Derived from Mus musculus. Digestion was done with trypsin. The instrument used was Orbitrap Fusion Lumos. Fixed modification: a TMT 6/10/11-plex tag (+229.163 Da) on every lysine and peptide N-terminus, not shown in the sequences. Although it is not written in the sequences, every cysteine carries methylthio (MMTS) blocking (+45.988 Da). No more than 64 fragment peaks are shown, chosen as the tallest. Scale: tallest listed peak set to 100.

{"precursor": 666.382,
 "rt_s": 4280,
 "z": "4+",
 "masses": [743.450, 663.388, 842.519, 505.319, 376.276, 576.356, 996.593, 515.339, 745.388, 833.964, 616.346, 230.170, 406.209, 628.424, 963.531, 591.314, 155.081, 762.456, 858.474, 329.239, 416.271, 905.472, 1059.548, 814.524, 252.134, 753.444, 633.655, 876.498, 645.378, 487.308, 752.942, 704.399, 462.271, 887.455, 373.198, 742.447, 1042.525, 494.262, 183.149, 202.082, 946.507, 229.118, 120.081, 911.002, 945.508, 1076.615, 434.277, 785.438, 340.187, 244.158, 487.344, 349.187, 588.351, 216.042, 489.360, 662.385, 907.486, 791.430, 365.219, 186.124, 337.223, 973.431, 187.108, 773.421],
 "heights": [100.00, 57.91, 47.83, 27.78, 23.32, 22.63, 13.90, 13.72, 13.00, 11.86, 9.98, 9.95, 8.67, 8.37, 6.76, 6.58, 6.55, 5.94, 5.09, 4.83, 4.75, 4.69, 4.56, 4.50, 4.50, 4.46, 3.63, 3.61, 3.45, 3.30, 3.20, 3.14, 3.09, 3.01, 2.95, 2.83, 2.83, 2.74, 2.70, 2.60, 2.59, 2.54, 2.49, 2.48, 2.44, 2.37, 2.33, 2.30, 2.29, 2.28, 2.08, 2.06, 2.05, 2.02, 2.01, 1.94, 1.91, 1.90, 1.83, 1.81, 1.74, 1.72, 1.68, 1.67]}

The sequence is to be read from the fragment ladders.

The precursor at m/z 666.382 with charge 4+ has a neutral mass of 2661.499 Da.

y series, read from the C-terminus, beginning at water plus a proton (19.018):
y1 376.276: +357.258 = K(+229.16)
y2 505.319: +129.043 = E
y3 576.356: +71.037 = A
y4 663.388: +87.032 = S
y5 762.456: +99.068 = V
y6 876.498: +114.042 = N
y7 963.531: +87.033 = S
y8 1076.615: +113.084 = L/I
Step from the last y ion to MH+: 1585.89 = a stretch of undetermined residues

Start at 1.007 (a proton) and follow the b series from the N-terminus:
b1 329.239: +328.232 = V with the terminal +229.16
b2 416.271: +87.032 = S
b3 515.339: +99.068 = V
b4 628.424: +113.085 = L/I
b5 743.450: +115.026 = D
b6 842.519: +99.069 = V
b8 996.593: +154.074 = a gap, perhaps G + P

The complement of y 1076.615 lies 590.31 from b 996.593: a stretch of undetermined residues

What the steps support is VSVLDV[gap 154.074][gap 590.31]LSNVSAEK; they leave the rest open. Read L as L or I.

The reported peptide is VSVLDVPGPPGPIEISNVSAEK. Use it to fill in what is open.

154.074 = PG (calculated 154.074)
590.31 = PPGPIE (calculated 590.306)
Its calculated mass is 2661.499 Da, and the precursor gives 2661.499.

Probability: 0.99
Assignments: 155.081 = internal PG, 187.108 = internal SV, 202.082 = internal SN, 229.118 = internal LD, 230.170 = cleaved tag, 244.158 = y2-H2O²⁺, 252.134 = internal PGP, 329.239 = b1, 340.187 = internal PIE, 349.187 = internal PGPP, 365.219 = internal PGPI, 376.276 = y1, 406.209 = internal PGPPG, 416.271 = b2, 462.271 = internal PPGPI, 487.308 = y2-H2O, 487.344 = a3, 494.262 = internal PGPIE, 505.319 = y2, 515.339 = b3, 576.356 = y3, 591.314 = internal PPGPIE, 628.424 = b4, 645.378 = y4-H2O, 663.388 = y4, 743.450 = b5, 762.456 = y5, 785.438 = y13²⁺, 814.524 = a6, 833.964 = y14²⁺, 842.519 = b6, 876.498 = y6, 911.002 = y16²⁺, 946.507 = y7-NH3, 963.531 = y7, 996.593 = b8, 1076.615 = y8